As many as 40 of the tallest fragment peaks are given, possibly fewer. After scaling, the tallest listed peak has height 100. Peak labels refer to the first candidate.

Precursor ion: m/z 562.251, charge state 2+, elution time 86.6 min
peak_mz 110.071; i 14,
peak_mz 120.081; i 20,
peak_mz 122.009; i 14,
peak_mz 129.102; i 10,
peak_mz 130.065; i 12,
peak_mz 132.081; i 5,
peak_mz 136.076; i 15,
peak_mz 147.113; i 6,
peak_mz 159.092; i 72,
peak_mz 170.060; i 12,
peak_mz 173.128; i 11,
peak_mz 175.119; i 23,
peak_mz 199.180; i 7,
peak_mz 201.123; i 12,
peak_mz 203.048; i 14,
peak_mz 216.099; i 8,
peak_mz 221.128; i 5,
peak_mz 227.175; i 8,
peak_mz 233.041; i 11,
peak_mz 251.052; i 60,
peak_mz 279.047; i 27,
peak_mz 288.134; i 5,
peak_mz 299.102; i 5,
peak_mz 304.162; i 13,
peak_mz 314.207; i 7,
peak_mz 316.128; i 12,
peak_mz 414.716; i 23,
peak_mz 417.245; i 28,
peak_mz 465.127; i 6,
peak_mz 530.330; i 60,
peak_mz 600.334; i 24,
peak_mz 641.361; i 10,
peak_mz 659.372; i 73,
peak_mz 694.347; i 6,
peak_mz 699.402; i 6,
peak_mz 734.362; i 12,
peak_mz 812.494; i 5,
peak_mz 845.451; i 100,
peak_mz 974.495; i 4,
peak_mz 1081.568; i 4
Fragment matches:
122.009 → a1
159.092 → imm. W
175.119 → y1
199.180 → int LL-CO
227.175 → int LL
251.052 → a2
279.047 → b2
288.134 → int EW-CO
304.162 → y2
316.128 → int EW
414.716 → y6-NH3(2+)
417.245 → y3
465.127 → b3
530.330 → y4
641.361 → y5-H2O
659.372 → y5
845.451 → y6
974.495 → y7
Top hit: C(mmts)EWELLER
Estimated confidence: almost certain
PTMs: methylthio (MMTS) blocking on C1
Chemical formula: C48H74N12O15S2
Share of listed intensity explained: 71%
Cleavages seen: 7 of 7
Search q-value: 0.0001
Residues whose order the peaks leave open: none

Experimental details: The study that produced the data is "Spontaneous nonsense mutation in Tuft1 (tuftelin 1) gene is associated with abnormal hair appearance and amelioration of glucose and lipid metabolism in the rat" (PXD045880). Source species: Rattus norvegicus. Conditions of this sample: strain: BXH6 recombinant inbred; material: liver; genotype: Tuft1 nonsense mutant. Digest: trypsin. Instrument = Orbitrap Exploris 480; fragmentation = HCD.